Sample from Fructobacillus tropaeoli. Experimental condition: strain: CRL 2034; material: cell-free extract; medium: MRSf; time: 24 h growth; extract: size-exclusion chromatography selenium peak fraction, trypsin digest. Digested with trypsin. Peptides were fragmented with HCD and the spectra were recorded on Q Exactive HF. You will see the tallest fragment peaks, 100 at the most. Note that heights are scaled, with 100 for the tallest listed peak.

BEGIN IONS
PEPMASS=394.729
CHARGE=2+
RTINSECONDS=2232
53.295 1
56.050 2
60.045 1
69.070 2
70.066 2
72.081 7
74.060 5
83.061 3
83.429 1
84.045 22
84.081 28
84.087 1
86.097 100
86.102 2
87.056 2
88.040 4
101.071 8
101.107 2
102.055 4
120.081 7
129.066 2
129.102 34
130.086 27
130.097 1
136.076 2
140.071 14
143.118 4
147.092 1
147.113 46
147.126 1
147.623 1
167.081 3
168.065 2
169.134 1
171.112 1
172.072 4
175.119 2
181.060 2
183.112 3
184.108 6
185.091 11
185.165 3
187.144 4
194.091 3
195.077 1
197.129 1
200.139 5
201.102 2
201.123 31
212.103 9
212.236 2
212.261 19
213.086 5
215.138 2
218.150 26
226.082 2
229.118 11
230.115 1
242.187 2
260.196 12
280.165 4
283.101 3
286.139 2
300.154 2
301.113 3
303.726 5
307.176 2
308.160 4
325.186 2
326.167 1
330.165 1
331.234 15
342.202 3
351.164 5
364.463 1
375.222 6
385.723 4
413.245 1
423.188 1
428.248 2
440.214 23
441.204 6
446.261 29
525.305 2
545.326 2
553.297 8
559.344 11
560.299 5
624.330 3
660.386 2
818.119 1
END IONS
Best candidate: QTIDLAK
Estimated probability: 0.99
Not ruled out: none
Mods: none | Elemental formula: C34H61N9O12 | Theoretical neutral mass: 787.4440 Da | Intensity explained: 71% | Bond coverage: 6 of 6 | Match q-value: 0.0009 | Order not fixed by the main ion series: none
Fragment annotation: 147.113 [y1] | 218.150 [y2] | 331.234 [y3] | 446.261 [y4] | 559.344 [y5] | 660.386 [y6] | 230.115 [b2] | 129.102 [y1-H2O] | 130.086 [y1-NH3] | 200.139 [y2-H2O] | 201.123 [y2-NH3] | 428.248 [y4-H2O] | 212.103 [b2-H2O] | 213.086 [b2-NH3] | 325.186 [b3-H2O] | 326.167 [b3-NH3] | 440.214 [b4-H2O] | 553.297 [b5-H2O] | 624.330 [b6-H2O] | 101.071 [a1] | 385.723 [precursor-H2O^2+] | 187.144 [TI-CO internal] | 197.129 [TI-H2O internal] | 215.138 [TI internal] | 229.118 [ID internal] | 300.154 [DLA internal] | 330.165 [TID internal] | 342.202 [IDL internal] | 74.060 [imm(T)] | 84.045 [imm(Q-NH3)] | 84.081 [imm(K-NH3)] | 86.097 [imm(L/I)] | 88.040 [imm(D)] | 101.107 [imm(K)]